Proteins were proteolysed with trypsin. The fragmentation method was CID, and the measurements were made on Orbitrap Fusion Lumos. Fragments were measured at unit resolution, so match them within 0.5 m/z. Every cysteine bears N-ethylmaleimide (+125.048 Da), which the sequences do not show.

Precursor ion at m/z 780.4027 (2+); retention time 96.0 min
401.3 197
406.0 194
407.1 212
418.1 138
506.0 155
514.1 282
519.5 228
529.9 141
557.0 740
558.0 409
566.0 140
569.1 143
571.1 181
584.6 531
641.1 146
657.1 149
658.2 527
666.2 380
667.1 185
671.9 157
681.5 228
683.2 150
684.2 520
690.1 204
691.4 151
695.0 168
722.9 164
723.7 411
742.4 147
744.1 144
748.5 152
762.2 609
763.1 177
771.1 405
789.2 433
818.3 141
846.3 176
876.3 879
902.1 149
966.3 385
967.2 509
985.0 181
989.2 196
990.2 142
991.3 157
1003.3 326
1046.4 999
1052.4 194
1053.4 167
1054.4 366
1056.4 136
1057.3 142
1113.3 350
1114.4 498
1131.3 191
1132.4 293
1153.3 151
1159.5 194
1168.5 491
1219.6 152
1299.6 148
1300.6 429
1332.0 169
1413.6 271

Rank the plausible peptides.
DIGDIGLSMTPEAIK [near certain, 99%]

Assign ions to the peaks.
401.3 is b4, 514.1 is b5, 557.0 is y5, 571.1 is b6, 641.1 is y6-17, 658.2 is y6, 666.2 is y13(2+) or b7-18, 684.2 is b7, 722.9 is y14(2+), 789.2 is y7, 876.3 is y8, 989.2 is y9, 990.2 is y9 M+1, 1003.3 is b10, 1046.4 is y10, 1159.5 is y11, 1300.6 is b13, 1413.6 is b14

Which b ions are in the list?
b4, b5, b6, b7, b10, b13 and b14.

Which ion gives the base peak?
m/z 1046.4 corresponds to y10, i.e. the last 10 residues (GLSMTPEAIK), charge 1+.

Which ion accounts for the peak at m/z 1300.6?
mz=1300.6; ion=b13; description=the first 13 residues (DIGDIGLSMTPEA), charge 1+

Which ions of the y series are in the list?
y5, y6, y7, y8, y9, y10, y11 and y14.